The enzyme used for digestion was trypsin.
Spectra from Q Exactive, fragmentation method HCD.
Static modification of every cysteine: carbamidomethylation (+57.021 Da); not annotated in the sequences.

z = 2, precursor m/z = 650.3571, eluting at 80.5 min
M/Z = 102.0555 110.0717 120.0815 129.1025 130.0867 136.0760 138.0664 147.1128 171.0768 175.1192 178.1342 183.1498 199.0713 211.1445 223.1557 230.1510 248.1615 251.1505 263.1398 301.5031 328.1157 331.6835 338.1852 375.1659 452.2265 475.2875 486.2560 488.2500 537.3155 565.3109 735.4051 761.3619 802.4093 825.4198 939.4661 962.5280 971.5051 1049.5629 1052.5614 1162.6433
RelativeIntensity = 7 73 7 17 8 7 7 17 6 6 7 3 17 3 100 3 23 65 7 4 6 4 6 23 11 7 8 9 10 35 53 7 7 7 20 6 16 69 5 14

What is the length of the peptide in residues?
Residue count: 11.

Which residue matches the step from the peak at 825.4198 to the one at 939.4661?
Measured gap 114.0463 versus residue mass 114.0429: a match to asparagine (N).

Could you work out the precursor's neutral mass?
1298.700 Da, calculated as (m/z − 1.00728) × 2.

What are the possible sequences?
HISNIPYNITK [confident, 99%]

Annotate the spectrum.
147.11: y(1)
248.16: y(2)
475.29: y(4)
735.41: y(6)
962.53: y(8)
1049.56: y(9)
1162.64: y(10)
251.15: b(2)
338.19: b(3)
452.23: b(4)
565.31: b(5)
331.68: b(6)^2
825.42: b(7)
939.47: b(8)
1052.56: b(9)
129.10: y(1)-H2O
130.09: y(1)-NH3
230.15: y(2)-H2O
223.16: a(2)
537.32: a(5)
183.15: int IP-CO
211.14: int IP
375.17: int PYN
488.25: int NIPY
110.07: immonium H
136.08: immonium Y